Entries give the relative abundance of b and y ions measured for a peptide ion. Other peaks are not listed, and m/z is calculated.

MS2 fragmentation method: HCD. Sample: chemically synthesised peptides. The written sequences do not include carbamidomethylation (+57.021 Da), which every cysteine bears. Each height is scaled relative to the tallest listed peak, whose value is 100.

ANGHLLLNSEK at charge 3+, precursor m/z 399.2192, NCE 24
147.113	15	y1
186.087	10	b2
239.119	2	y4^2+
247.130	1	b5^2+
276.155	7	y2
295.661	5	y5^2+
303.672	1	b6^2+
363.187	26	y3
380.168	6	b4
477.230	69	y4
477.274	33	y8^2+
493.252	8	b5
505.785	54	y9^2+
525.272	1	b10^2+
562.807	100	y10^2+
590.314	54	y5
606.336	21	b6
703.398	37	y6
719.420	3	b7
816.483	39	y7
833.463	1	b8
953.541	1	y8
1010.563	1	y9

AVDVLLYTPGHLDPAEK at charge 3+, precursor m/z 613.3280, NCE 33
147.113	55	y1
171.113	75	b2
276.155	8	y2
286.140	94	b3
385.208	22	b4
405.211	12	y7^2+
444.245	100	y4
482.248	64	y9^2+
532.772	23	y10^2+
559.272	14	y5
614.304	25	y11^2+
670.846	10	y12^2+
672.356	17	y6
809.415	17	y7
866.437	16	y8
963.489	76	y9
1064.537	17	y10
1227.600	18	y11

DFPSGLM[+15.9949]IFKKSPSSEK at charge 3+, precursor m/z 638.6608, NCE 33
147.113	10	y1
263.103	19	b2
276.155	3	y2
363.187	4	y3
381.703	2	y7^2+
445.751	2	y8^2+
450.219	1	y4
519.285	3	y9^2+
547.272	16	y5
575.827	2	y10^2+
634.304	19	y6
649.345	7	y11^2+
705.887	5	y12^2+
734.397	28	y13^2+
762.399	24	y7
777.913	66	y14^2+
826.440	100	y15^2+
890.494	10	y8
1037.563	8	y9
1150.647	4	y10
1297.682	2	y11

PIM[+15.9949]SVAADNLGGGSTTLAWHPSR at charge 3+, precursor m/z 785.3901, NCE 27
175.119	16	y1
211.144	36	b2
358.180	48	b3
359.204	100	y3
377.193	12	y6^2+
496.263	61	y4
544.280	32	b5
615.317	23	b6
663.831	27	y13^2+
682.342	36	y5
686.354	18	b7
753.379	78	y6
801.381	22	b8
834.908	15	y16^2+
870.427	37	y17^2+
905.945	65	y18^2+
915.424	38	b9
955.479	15	y19^2+
967.511	24	y8
998.995	38	y20^2+
1068.558	27	y9
1072.513	54	y21^2+
1155.591	15	y10
1326.655	35	y13

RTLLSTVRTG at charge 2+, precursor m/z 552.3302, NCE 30
177.087	26	y2
258.156	4	b2
333.188	6	y3
371.240	6	b3
432.257	5	y4
464.290	100	b8^2+
484.324	12	b4
514.814	19	b9^2+
571.356	10	b5
620.336	17	y6
672.404	23	b6
733.420	13	y7
771.472	26	b7
846.504	22	y8
947.552	38	y9